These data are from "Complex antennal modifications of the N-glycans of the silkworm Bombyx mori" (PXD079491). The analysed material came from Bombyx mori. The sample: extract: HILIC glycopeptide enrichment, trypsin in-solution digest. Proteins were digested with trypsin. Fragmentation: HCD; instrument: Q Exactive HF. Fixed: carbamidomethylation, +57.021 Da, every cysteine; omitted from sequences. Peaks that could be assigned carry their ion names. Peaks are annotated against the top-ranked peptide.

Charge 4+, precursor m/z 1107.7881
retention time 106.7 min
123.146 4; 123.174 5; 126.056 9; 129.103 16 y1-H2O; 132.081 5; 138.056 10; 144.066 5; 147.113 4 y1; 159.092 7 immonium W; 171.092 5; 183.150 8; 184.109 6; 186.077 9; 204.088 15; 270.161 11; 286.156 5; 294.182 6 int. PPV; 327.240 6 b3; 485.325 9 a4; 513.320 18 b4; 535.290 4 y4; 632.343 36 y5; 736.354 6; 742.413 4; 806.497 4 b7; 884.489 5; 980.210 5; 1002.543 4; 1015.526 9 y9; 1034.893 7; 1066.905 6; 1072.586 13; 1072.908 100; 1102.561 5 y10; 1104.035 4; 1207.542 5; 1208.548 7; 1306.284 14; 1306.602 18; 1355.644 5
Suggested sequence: KVVWPPVPETN(deam)GYHNPQQQSPVYDNNAQHSPSAQPPYQK
Confidence: 20%
Other contenders: KVVWPPVPETNGYHNPQQQSPVYDN(deam)NAQHSPSAQPPYQK [10%]; KVVWPPVPETNGYHNPQQQSPVYDNN(deam)AQHSPSAQPPYQK [10%]
Precursor neutral mass: 4427.123 Da